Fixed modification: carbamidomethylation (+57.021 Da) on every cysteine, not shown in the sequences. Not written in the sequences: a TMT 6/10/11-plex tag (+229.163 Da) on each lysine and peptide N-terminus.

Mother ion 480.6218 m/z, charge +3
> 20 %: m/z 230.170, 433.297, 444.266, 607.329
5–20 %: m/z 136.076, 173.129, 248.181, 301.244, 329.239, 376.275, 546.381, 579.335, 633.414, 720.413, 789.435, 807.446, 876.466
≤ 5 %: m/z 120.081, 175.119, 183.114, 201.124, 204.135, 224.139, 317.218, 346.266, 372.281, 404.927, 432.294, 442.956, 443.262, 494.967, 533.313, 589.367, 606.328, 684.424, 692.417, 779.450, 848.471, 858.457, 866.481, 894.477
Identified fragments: 376.275 y1+, 433.297 y2+, 546.381 y3+, 633.414 y4+, 329.239 b1+, 444.266 b2+, 607.329 b3+, 720.413 b4+, 807.446 b5+, 894.477 b6+, 789.435 b5-H2O+, 876.466 b6-H2O+, 301.244 a1+, 579.335 a3+, 692.417 a4+, 779.450 a5+, 866.481 a6+, 173.129 int. LS-CO, 183.114 int. LS-H2O, 201.124 int. LS, 136.076 imm. Y, 230.170 tag ion
First choice: VDYLSSLGK
Est. probability: 99%
Could also be: none
PTMs: only the fixed ones; Chemical formula: C60[13C]8H112N12[15N]2O19; Mass error: -0.1 ppm; Share of listed intensity explained: 91%; Backbone bonds with an ion: 8 of 8; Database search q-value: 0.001; From protein: Flotillin-2 (FLOT2, Q14254)

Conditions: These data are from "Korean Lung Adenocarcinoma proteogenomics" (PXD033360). organism=Homo sapiens. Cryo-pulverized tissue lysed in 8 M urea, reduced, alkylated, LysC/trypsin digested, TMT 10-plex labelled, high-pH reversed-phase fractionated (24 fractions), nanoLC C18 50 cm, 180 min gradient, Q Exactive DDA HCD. Sample conditions: material: lung tissue; clinical group: never-smoker lung adenocarcinoma without EGFR or ALK alteration; extract: tryptic peptides, high-pH reversed-phase fraction, global proteome; fraction: 18. The proteins were cleaved with trypsin. Run on Q Exactive, fragmented with HCD.